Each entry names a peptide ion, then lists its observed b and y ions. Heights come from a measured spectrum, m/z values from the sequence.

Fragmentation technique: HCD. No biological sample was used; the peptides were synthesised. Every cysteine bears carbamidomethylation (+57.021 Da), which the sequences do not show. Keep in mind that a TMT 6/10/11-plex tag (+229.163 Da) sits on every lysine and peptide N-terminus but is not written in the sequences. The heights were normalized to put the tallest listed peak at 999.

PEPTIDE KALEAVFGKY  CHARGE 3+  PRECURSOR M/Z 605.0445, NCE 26
372.218; 80 (y4^2)
386.278; 220 (b3^2)
450.800; 400 (b4^2)
486.318; 440 (b5^2)
535.852; 999 (b6^2)
539.339; 180 (y2)
596.361; 509 (y3)
609.387; 629 (b7^2)
637.897; 110 (b8^2)
743.429; 669 (y4)
842.497; 180 (y5)
900.592; 40 (b4)
913.534; 200 (y6)
971.629; 60 (b5)
1042.577; 110 (y7)
1217.766; 40 (b7)

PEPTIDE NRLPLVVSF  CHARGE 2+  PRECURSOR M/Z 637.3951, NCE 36
166.086; 200 (y1)
253.118; 350 (y2)
344.213; 20 (b1)
352.187; 30 (y3)
355.729; 60 (b4^2)
412.271; 490 (b5^2)
461.805; 999 (b6^2)
500.314; 120 (b2)
511.340; 529 (b7^2)
554.856; 290 (b8^2)
613.398; 40 (b3)
661.392; 30 (y6)
710.451; 10 (b4)
774.476; 10 (y7)
823.535; 280 (b5)
922.604; 559 (b6)
930.577; 20 (y8)
1021.672; 160 (b7)
1108.704; 40 (b8)

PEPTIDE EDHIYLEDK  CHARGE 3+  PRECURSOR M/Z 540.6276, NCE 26
306.153; 639 (b3^2)
362.695; 869 (b4^2)
367.218; 40 (y4^2)
376.276; 260 (y1)
444.227; 869 (b5^2)
448.750; 60 (y5^2)
474.240; 130 (b2)
491.303; 440 (y2)
500.769; 270 (b6^2)
505.292; 20 (y6^2)
565.290; 180 (b7^2)
611.299; 999 (b3)
620.345; 929 (y3)
622.803; 60 (b8^2)
724.383; 290 (b4)
733.429; 729 (y4)
887.446; 60 (b5)
896.493; 609 (y5)
1009.577; 20 (y6)

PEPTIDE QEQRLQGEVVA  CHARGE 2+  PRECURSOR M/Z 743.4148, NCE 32
189.123; 100 (y2)
358.229; 100 (b1)
487.271; 160 (b2)
506.790; 80 (b6^2)
535.301; 40 (b7^2)
599.823; 859 (b8^2)
615.330; 30 (b3)
649.357; 999 (b9^2)
698.891; 999 (b10^2)
715.398; 20 (y7)
771.431; 30 (b4)
871.500; 30 (y8)
884.515; 20 (b5)
999.558; 110 (y9)
1012.574; 30 (b6)
1128.601; 100 (y10)
1198.638; 80 (b8)
1297.706; 50 (b9)

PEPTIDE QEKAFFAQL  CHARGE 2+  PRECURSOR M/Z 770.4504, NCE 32
260.160; 70 (y2)
331.198; 20 (y3)
358.229; 90 (b1)
458.287; 130 (b4^2)
478.266; 20 (y4)
487.271; 80 (b2)
531.821; 360 (b5^2)
605.355; 609 (b6^2)
640.874; 709 (b7^2)
704.903; 999 (b8^2)
844.529; 40 (b3)
915.566; 40 (b4)
1053.629; 50 (y7)
1062.635; 60 (b5)
1182.672; 50 (y8)
1209.703; 60 (b6)
1280.740; 80 (b7)

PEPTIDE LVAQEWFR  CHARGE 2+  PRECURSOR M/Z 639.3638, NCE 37
175.119; 629 (y1)
322.187; 80 (y2)
343.254; 569 (b1)
442.323; 350 (b2)
508.267; 380 (y3)
513.360; 330 (b3)
637.309; 50 (y4)
641.418; 370 (b4)
765.368; 90 (y5)
770.461; 999 (b5)
836.405; 330 (y6)
935.473; 519 (y7)
956.540; 250 (b6)

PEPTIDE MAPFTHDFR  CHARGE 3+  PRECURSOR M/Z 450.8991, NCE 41
175.119; 170 (y1)
287.640; 90 (y4^2)
322.187; 659 (y2)
361.211; 430 (b1)
432.248; 999 (b2)
437.214; 120 (y3)
529.301; 50 (b3)
574.273; 70 (y4)
675.321; 70 (y5)
676.369; 70 (b4)
777.417; 10 (b5)
822.389; 30 (y6)
919.442; 10 (y7)

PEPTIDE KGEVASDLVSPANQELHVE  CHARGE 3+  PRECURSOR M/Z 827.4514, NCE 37
247.129; 20 (y2)
384.188; 140 (y3)
387.250; 120 (b3^2)
436.784; 60 (b4^2)
472.302; 60 (b5^2)
497.272; 20 (y4)
515.818; 40 (b6^2)
573.332; 999 (b7^2)
587.428; 40 (b1)
626.314; 10 (y5)
629.874; 340 (b8^2)
679.408; 200 (b9^2)
722.924; 160 (b10^2)
773.492; 30 (b3)
806.969; 30 (b12^2)
863.991; 20 (b13^2)
868.416; 10 (y7)
872.561; 20 (b4)
943.598; 20 (b5)
992.541; 20 (b15^2)
1036.506; 20 (y9)
1123.538; 10 (y10)
1145.657; 100 (b7)
1258.741; 40 (b8)
1357.809; 30 (b9)
1444.841; 20 (b10)

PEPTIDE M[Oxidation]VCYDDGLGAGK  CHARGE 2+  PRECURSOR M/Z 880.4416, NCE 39
376.276; 300 (y1)
377.206; 310 (b1)
433.297; 569 (y2)
476.274; 70 (b2)
504.334; 270 (y3)
561.356; 659 (y4)
636.305; 40 (b3)
674.440; 130 (y5)
731.461; 999 (y6)
846.488; 340 (y7)
914.395; 20 (b5)
961.515; 160 (y8)
1029.422; 30 (b6)
1086.443; 20 (b7)
1124.578; 110 (y9)
1284.609; 90 (y10)
1383.678; 70 (y11)

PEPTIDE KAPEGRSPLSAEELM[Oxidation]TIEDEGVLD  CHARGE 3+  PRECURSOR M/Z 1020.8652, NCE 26
247.129; 908 (y2)
346.197; 91 (y3)
403.219; 45 (y4)
442.784; 182 (b4^2)
532.261; 136 (y5)
549.345; 45 (b6^2)
647.288; 91 (y6)
697.930; 227 (b9^2)
741.446; 182 (b10^2)
776.331; 272 (y7)
776.964; 272 (b11^2)
841.486; 500 (b12^2)
962.549; 545 (b14^2)
1036.067; 772 (b15^2)
1086.590; 363 (b16^2)
1143.132; 908 (b17^2)
1207.654; 636 (b18^2)
1265.167; 363 (b19^2)
1329.688; 272 (b20^2)
1358.199; 999 (b21^2)
1407.733; 636 (b22^2)

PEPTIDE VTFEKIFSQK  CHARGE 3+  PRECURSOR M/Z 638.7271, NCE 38
329.239; 999 (b1)
376.276; 642 (y1)
430.286; 357 (b2)
504.334; 285 (y2)
532.331; 785 (b5^2)
577.355; 143 (b3)
588.873; 714 (b6^2)
591.366; 785 (y3)
604.892; 571 (y6^2)
662.407; 428 (b7^2)
669.413; 214 (y7^2)
705.924; 214 (b8^2)
706.397; 428 (b4)
738.435; 785 (y4)
742.948; 357 (y8^2)
769.953; 214 (b9^2)
793.471; 999 (y9^2)
851.519; 285 (y5)

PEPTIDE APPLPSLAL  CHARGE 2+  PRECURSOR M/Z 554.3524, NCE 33
132.102; 40 (y1)
203.139; 90 (y2)
301.207; 100 (b1)
316.223; 10 (y3)
398.260; 60 (b2)
500.308; 60 (y5)
608.397; 999 (b4)
792.482; 250 (b6)
905.566; 50 (b7)
976.603; 10 (b8)

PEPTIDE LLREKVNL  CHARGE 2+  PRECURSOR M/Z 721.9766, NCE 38
343.254; 405 (b1)
456.338; 177 (b2)
549.874; 341 (b5^2)
550.853; 76 (y7^2)
599.408; 493 (b6^2)
612.439; 164 (b3)
656.429; 999 (b7^2)
702.471; 341 (y4)
741.482; 190 (b4)
831.514; 266 (y5)
987.615; 63 (y6)
1100.699; 177 (y7)